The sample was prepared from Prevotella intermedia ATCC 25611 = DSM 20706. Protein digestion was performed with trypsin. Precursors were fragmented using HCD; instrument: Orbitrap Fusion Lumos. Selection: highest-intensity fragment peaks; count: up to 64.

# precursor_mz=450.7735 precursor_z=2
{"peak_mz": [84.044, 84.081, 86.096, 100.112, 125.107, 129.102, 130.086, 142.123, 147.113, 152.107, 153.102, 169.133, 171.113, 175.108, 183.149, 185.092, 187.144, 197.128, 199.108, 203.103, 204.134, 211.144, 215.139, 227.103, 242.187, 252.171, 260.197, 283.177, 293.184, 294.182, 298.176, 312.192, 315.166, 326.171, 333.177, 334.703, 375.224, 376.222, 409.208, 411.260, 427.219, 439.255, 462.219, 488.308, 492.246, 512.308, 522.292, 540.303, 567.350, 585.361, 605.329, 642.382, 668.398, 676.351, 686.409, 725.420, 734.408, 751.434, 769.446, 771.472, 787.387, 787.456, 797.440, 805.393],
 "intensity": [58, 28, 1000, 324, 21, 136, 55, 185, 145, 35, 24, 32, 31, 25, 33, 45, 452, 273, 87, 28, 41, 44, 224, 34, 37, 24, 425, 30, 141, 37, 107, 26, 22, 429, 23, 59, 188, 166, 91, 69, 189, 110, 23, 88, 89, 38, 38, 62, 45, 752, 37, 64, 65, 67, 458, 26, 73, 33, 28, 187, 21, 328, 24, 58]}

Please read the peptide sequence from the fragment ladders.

The precursor's neutral mass is 899.532 Da, given m/z 450.7735 and charge 2+.

y fragments, read from the C-terminus, starting with one water and one proton (19.018):
y1 147.113: +128.095 = K
y2 260.197: +113.084 = L/I
y3 375.224: +115.027 = D
y4 488.308: +113.084 = L/I
y5 585.361: +97.053 = P
y6 686.409: +101.048 = T
y7 787.456: +101.047 = T
Interval from the last y ion to the full peptide (MH+): 113.08 = L/I

ITTPLDLK, calculated mass 899.533 Da, is the peptide that was matched. The ladders do not distinguish L from I.

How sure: near certain, 99%
Fragment assignments: 147.113 (y1); 260.197 (y2); 375.224 (y3); 488.308 (y4); 585.361 (y5); 293.184 (y5^2); 686.409 (y6); 787.456 (y7); 215.139 (b2); 129.102 (y1-18); 130.086 (y1-17); 242.187 (y2-18); 567.350 (y5-18); 668.398 (y6-18); 334.703 (y6-18^2); 769.446 (y7-18); 197.128 (b2-18); 298.176 (b3-18); 187.144 (a2); 171.113 (int. TP-28); 175.108 (int. TT-28); 183.149 (int. PL-28); 185.092 (int. TT-18); 199.108 (int. TP); 203.103 (int. TT); 211.144 (int. PL); 294.182 (int. TPL-18); 312.192 (int. TPL); 326.171 (int. PLD); 427.219 (int. TPLD); 439.255 (int. PLDL); 84.081 (Imm-K-17); 86.096 (Imm-L/I)